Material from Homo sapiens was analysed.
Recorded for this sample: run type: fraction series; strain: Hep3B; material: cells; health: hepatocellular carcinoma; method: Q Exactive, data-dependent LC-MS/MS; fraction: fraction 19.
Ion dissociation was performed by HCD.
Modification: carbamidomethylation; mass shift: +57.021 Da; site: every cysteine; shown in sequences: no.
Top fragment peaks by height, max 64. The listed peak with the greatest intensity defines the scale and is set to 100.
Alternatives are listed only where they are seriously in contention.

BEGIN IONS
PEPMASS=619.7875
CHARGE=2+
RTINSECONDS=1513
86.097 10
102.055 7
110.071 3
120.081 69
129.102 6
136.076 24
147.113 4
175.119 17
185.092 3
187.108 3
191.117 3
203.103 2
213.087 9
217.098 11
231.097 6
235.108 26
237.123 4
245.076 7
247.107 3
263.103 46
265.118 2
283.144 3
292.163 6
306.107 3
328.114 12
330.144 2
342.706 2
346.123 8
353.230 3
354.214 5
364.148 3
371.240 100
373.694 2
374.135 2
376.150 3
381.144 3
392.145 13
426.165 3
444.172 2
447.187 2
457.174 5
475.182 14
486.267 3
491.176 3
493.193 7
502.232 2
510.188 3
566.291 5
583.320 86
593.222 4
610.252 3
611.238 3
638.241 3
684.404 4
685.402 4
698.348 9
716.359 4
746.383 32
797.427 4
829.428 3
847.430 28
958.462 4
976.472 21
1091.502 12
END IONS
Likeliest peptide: FDETYPDPVR, firm, 99%
PTMs: none
Molecular formula: C56H79N13O19
Theoretical neutral mass: 1237.5615 Da
Matched intensity: 85%
From protein: Alanine--tRNA ligase, cytoplasmic (AARS1, P49588)
Species: Homo sapiens
Residues whose order the peaks leave open: P8-V9
Peak annotations:
102.055 → imm E
120.081 → imm F
136.076 → imm Y
175.119 → y1
185.092 → int(PD-CO)
203.103 → int(ET-CO)
213.087 → int(PD)
231.097 → int(ET)
235.108 → a2
237.123 → int(TY-CO)
245.076 → int(DE)
247.107 → int(TY-H2O)
263.103 → b2
265.118 → int(TY)
292.163 → y5^2
328.114 → int(DET-H2O)
346.123 → int(DET)
353.230 → y3-H2O
354.214 → y3-NH3
364.148 → a3
371.240 → y3
373.694 → y6^2
374.135 → b3-H2O
376.150 → int(YPD)
392.145 → b3
475.182 → b4-H2O
486.267 → y4
493.193 → b4
566.291 → y5-NH3
583.320 → y5
638.241 → b5-H2O
746.383 → y6
829.428 → y7-H2O
847.430 → y7
958.462 → y8-H2O
976.472 → y8
1091.502 → y9